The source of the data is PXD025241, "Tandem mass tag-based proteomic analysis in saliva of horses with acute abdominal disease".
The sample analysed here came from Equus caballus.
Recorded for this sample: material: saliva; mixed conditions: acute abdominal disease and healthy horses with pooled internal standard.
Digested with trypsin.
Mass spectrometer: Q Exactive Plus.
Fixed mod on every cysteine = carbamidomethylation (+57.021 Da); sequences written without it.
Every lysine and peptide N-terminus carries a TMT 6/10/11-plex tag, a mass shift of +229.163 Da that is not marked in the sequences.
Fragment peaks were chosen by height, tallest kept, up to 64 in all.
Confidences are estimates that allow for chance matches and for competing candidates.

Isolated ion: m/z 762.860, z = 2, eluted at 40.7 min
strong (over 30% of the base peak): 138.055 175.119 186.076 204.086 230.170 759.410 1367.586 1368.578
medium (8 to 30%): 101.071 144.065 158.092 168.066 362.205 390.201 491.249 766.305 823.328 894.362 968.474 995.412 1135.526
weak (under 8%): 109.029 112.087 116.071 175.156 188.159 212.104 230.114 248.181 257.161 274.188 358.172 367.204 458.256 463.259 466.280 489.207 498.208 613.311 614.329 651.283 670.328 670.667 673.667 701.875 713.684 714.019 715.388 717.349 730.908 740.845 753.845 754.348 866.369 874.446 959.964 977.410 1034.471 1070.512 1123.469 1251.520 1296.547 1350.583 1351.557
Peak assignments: 101.07: imm Q | 112.09: imm R-NH3 | 158.09: y(1)-NH3 | 175.12: y(1) | 212.10: GAT-H2O internal | 230.11: GAT internal | 230.17: whole tag | 257.16: y(2)-NH3 | 274.19: y(2) | 358.17: TQQ internal | 362.21: a(1) | 390.20: b(1) | 463.26: a(2) | 491.25: b(2) | 614.33: y(5)-NH3 | 651.28: b(3) | 753.85: precursor-H2O^2 | 754.35: precursor-NH3^2 | 759.41: y(7) | 766.31: b(4) | 823.33: b(5) | 866.37: a(6) | 874.45: y(8) | 894.36: b(6) | 977.41: b(7)-H2O | 995.41: b(7) | 1034.47: y(9) | 1123.47: b(8) | 1135.53: y(10) | 1251.52: b(9) | 1350.58: b(10)
Best candidate: CTCDGATQQVR
Probability: 0.99
Taxon: Equus caballus; Residues the ladder does not order: none